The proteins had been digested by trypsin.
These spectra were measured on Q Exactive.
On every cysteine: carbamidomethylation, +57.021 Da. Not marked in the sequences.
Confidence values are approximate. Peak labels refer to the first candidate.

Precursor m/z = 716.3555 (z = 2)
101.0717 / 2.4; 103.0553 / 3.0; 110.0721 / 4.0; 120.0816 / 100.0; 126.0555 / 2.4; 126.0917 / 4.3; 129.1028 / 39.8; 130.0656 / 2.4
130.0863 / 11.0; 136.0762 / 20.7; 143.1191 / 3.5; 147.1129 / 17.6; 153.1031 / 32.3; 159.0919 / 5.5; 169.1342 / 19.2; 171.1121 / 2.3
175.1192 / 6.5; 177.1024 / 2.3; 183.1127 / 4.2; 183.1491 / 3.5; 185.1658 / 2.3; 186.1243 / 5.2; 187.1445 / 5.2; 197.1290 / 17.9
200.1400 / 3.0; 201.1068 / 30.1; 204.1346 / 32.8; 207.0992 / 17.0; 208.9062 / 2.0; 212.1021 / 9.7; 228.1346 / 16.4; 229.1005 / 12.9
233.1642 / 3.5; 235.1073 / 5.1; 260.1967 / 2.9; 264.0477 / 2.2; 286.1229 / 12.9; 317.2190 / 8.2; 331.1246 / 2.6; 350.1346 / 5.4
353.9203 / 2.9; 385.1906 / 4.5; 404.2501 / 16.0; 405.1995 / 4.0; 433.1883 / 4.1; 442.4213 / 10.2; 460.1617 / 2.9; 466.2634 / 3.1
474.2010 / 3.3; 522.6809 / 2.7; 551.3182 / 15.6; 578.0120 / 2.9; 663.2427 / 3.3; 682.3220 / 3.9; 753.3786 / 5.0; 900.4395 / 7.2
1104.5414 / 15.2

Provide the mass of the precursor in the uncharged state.
From (m/z − 1.00728) × 2 we get 1430.696 Da.

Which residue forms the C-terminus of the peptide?
K = lysine.

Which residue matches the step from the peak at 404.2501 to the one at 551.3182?
The spacing comes out at 147.0681. That corresponds to phenylalanine (F), residue mass 147.0684.

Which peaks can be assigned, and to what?
147.1129 y_1 | 204.1346 y_2 | 317.2190 y_3 | 404.2501 y_4 | 551.3182 y_5 | 753.3786 y_7 | 900.4395 y_8 | 1104.5414 y_10 | 197.1290 b_2 | 385.1906 b_4 | 129.1028 y_1-H2O | 130.0863 y_1-NH3 | 186.1243 y_2-H2O | 169.1342 a_2 | 143.1191 int. LG-CO | 171.1121 int. LG | 201.1068 int. PM-CO | 229.1005 int. PM | 235.1073 int. FS | 286.1229 int. PMG | 350.1346 int. FSD | 433.1883 int. PMGF | 120.0816 F immonium

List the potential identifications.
{"VPMGFFSDFSLGK": "99%"}

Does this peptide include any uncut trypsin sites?
The peptide contains none.